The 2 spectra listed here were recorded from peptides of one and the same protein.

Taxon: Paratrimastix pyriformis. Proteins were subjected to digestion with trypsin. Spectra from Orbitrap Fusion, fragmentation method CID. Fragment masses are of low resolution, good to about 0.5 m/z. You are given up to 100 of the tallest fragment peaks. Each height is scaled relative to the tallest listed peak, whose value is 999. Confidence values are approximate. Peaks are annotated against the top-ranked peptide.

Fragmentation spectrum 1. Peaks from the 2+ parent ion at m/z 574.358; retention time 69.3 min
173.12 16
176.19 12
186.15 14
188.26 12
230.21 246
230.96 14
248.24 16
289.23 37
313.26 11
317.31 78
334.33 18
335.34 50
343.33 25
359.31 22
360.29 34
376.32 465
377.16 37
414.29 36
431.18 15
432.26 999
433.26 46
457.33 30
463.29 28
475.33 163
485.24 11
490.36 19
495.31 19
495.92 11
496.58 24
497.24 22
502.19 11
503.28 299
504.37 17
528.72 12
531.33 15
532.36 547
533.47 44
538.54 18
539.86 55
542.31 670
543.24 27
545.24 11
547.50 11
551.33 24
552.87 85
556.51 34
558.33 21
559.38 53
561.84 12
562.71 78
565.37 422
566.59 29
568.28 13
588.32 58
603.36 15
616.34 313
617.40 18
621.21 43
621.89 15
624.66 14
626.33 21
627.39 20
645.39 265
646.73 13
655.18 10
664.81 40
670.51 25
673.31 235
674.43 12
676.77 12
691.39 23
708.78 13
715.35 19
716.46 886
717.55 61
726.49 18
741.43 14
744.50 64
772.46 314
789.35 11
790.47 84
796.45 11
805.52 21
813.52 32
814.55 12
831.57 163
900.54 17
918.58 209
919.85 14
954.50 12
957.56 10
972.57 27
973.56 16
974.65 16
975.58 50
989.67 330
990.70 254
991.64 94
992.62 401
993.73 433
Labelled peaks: a_1 = 289.23; b_1 = 317.31; y_1 = 376.32; y_1 M+1 = 377.16; b_2-H2O = 414.29; b_2 = 432.26; b_2 M+1 = 433.26; y_2-H2O = 457.33; y_2 = 475.33; b_3 = 503.28; b_3 M+1 = 504.37; y_3 = 532.36; y_3 M+1 = 533.47; precursor-H2O^2+ = 565.37; a_4 = 588.32; b_4 = 616.34; b_4 M+1 = 617.40; y_4 = 645.39; b_5 = 673.31; b_5 M+1 = 674.43; y_5 = 716.46; y_5 M+1 = 717.55; b_6 = 772.46; y_6-H2O = 813.52; y_6-H2O M+1 = 814.55; y_6 = 831.57
Match: (+229.16)-SDALGVK(+229.16) [confident, 99%]

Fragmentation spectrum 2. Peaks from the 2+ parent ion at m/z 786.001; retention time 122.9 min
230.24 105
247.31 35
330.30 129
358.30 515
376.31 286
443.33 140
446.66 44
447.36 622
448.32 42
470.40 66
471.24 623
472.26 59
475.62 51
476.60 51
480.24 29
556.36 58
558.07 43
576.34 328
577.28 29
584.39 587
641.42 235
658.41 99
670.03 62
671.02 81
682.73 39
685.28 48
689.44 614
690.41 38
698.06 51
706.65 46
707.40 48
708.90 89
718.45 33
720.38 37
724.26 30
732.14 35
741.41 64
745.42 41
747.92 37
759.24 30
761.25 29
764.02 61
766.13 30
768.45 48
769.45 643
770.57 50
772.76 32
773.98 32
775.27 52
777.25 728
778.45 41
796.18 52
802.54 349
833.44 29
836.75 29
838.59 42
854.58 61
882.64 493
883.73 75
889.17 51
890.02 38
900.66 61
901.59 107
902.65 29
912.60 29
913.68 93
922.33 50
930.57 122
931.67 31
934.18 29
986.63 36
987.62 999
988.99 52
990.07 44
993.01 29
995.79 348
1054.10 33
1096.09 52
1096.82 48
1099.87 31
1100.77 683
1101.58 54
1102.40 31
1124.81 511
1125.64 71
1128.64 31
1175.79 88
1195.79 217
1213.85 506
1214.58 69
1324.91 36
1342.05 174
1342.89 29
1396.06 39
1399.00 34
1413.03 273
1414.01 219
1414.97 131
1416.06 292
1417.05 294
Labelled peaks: a_1 = 330.30; b_1 = 358.30; y_1 = 376.31; a_2 = 443.33; y_2 = 447.36; y_2 M+1 = 448.32; b_2 = 471.24; b_2 M+1 = 472.26; a_3 = 556.36; y_3 = 576.34; y_3 M+1 = 577.28; b_3 = 584.39; b_4 = 641.42; y_4 = 689.44; y_4 M+1 = 690.41; b_5 = 769.45; b_5 M+1 = 770.57; precursor-H2O^2+ = 777.25; y_5 = 802.54; a_6 = 854.58; b_6 = 882.64; b_6 M+1 = 883.73; y_6-H2O = 912.60; y_6-NH3 = 913.68; y_6 = 930.57; y_6 M+1 = 931.67; y_7 = 987.62; b_7 = 995.79; y_8 = 1100.77; y_8 M+1 = 1101.58; b_8 = 1124.81; b_8 M+1 = 1125.64; b_9 = 1195.79; y_9 = 1213.85
Match: (+229.16)-QILGQILEAK(+229.16) [confident, 99%]

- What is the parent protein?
  V-type proton ATPase subunit D 1 (PAPYR_7189, A0ABQ8UDL9).

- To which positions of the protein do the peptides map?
  SDALGVK (24-30), QILGQILEAK (33-42).

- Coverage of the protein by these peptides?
  Residue count: 17 covered of 243 total (7%).